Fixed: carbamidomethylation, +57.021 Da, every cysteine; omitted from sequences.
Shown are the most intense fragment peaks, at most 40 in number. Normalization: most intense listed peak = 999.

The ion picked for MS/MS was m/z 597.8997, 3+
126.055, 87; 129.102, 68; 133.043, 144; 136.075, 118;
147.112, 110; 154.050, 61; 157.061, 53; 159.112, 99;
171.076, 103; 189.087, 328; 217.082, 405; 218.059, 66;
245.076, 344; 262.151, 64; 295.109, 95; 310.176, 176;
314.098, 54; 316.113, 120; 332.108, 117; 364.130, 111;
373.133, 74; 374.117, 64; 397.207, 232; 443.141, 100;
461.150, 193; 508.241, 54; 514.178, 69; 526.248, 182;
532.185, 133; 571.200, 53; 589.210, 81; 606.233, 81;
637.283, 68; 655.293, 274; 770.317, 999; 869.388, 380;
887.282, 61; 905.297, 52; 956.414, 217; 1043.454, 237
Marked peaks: 147.112 [y1 +K] | 310.176 [y2 +Y] | 397.207 [y3 +S] | 526.248 [y4 +E] | 655.293 [y5 +E] | 770.317 [y6 +D] | 869.388 [y7 +V] | 956.414 [y8 +S] | 1043.454 [y9 +S] | 217.082 [b2 +SE] | 332.108 [b3 +D] | 461.150 [b4 +E] | 532.185 [b5 +A] | 589.210 [b6 +G] | 129.102 [y1-18] | 508.241 [y4-18] | 637.283 [y5-18] | 314.098 [b3-18] | 443.141 [b4-18] | 514.178 [b5-18] | 571.200 [b6-18] | 905.297 [b9-18] | 189.087 [a2] | 218.059 [int(GC)] | 245.076 [int(ED)] | 316.113 [int(DEA)] | 373.133 [int(DEAG)] | 374.117 [int(EDE)] | 133.043 [imm(C(cam))] | 136.075 [imm(Y)]
Interpretation: SEDEAGCSSVDEESYK
Certainty: almost certain
Runners-up: nothing close
Modified residues: only the fixed ones
Elemental formula: C70H106N18O35S
Mass error: -0.9 ppm
Matched intensity: 87%
Backbone bonds with an ion: 14 of 15
Protein: Arginine/serine-rich coiled-coil protein 2 (RSRC2, Q7L4I2)
Position in protein: 376-391
Protein's organism: Homo sapiens
Measured neutral mass: 1790.677 Da
Order not shown by the fragments: S1-E2

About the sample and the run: This sample is of Homo sapiens origin. Conditions of this sample: strain: K562; treatment: none (nuclear proteome); extract: nuclear extract, FASP digest; method: label-free, SAX fractionation; fraction: SAX pH 3. The peptides come from proteins digested with trypsin. The experiment used HCD for fragmentation.